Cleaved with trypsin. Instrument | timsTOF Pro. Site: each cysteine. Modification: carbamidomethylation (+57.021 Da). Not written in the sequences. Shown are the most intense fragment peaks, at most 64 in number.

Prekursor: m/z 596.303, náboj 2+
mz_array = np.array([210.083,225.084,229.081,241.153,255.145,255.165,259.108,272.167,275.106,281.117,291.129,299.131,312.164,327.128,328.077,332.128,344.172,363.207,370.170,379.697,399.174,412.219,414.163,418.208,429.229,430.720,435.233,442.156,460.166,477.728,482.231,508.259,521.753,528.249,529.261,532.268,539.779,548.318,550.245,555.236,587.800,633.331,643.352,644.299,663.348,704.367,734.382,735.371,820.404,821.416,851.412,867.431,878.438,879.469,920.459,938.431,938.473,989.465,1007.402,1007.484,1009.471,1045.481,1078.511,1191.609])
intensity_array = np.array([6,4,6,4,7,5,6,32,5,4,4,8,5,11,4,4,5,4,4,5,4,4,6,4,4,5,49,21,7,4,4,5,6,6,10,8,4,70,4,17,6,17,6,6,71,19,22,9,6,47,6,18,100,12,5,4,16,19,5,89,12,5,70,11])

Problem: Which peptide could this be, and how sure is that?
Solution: IAEGSADIYPR (99%)

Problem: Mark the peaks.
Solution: {"y2-NH3": 255.145, "y2": 272.167, "y3-NH3": 418.208, "y8-H2O++": 430.720, "y3": 435.233, "b6": 529.261, "y4": 548.318, "prec-NH3++": 587.800, "b7": 644.299, "y5": 663.348, "y6": 734.382, "y7": 821.416, "y8": 878.438, "y9-H2O": 989.465, "y9": 1007.484, "y10": 1078.511}